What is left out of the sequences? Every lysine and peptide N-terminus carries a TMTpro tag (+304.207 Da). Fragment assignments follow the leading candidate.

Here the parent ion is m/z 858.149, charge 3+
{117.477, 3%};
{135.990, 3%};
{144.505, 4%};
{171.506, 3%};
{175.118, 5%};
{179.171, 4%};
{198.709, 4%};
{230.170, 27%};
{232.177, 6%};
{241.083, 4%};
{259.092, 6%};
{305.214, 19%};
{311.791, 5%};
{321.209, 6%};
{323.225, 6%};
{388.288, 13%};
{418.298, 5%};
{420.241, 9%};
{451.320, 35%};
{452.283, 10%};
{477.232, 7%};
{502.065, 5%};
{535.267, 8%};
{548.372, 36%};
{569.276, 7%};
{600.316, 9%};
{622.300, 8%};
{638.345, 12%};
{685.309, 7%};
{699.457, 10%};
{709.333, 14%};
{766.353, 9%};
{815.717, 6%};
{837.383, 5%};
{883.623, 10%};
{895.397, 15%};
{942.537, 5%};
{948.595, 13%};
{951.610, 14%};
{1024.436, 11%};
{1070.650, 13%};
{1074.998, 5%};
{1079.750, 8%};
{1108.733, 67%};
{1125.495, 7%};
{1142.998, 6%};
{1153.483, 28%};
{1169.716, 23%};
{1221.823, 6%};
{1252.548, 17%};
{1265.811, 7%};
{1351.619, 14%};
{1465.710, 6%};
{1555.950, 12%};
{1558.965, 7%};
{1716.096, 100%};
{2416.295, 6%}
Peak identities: y1 +K = 451.32, y2 +K = 883.62, y4 +PQ = 1108.73, y5 +I = 1221.82, b1 +D = 420.24, b2 +D = 535.27, b3 +S = 622.30, b4 +S = 709.33, b5 +G = 766.35, b6 +E = 895.40, b7 +E = 1024.44, b8 +E = 1153.48, b9 +V = 1252.55, b10 +V = 1351.62, tag ion = 305.21
Call: DDSSGEEEVVIPQKK (almost certain)
Mods: only the fixed ones; Molecular formula: C93[13C]21H189N21[15N]6O38; Source protein: Nucleolin (Ncl, P09405); Species: Mus musculus

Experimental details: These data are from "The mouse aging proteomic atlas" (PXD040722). Derived from Mus musculus. Sample details: strain: C57BL/6J; genotype: wild type; mixed in run: ages 6, 15, 24 and 30 months. Protease for the digest: trypsin. Tandem mass spectra were obtained on Orbitrap Fusion Lumos.